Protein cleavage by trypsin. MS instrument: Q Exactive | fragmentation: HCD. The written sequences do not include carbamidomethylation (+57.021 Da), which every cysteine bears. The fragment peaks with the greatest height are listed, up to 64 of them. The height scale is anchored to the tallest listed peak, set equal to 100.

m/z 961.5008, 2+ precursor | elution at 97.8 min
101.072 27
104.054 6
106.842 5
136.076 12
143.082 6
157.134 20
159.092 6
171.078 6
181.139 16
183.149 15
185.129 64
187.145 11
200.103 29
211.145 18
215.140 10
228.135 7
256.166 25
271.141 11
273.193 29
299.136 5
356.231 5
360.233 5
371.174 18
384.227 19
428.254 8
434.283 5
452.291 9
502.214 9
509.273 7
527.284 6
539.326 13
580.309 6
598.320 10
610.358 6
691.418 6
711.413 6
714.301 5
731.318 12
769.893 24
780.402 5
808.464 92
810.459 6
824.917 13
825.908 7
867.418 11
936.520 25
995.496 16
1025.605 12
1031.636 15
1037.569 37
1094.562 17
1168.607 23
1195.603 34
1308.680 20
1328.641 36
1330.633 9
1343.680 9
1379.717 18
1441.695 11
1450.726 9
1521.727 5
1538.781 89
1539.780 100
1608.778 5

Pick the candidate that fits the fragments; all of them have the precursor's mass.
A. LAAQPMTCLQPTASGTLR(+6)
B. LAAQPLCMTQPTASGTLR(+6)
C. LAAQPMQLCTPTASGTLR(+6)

Pick B, LAAQPLCMTQPTASGTLR(+6). The b and y ion matches total 13 for A, 15 for B and 12 for C.

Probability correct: 0.99
Fragment annotation: 181.139 y1, 452.291 y4, 539.326 y5, 610.358 y6, 711.413 y7, 808.464 y8, 936.520 y9, 1037.569 y10, 1168.607 y11, 1328.641 y12, 1538.781 y14, 769.893 y14²⁺, 185.129 b2, 256.166 b3, 384.227 b4, 434.283 y4-H2O, 824.917 y15-H2O²⁺, 867.418 b8-H2O, 157.134 a2, 356.231 a4, 143.082 int. AA, 183.149 int. PL-CO, 187.145 int. TL-CO, 200.103 int. AQ, 211.145 int. PL, 215.140 int. TL, 271.141 int. AAQ, 371.174 int. PLC, 502.214 int. PLCM, 731.318 int. PLCMTQ, 101.072 immonium Q, 104.054 immonium M, 1539.780 y14 isotope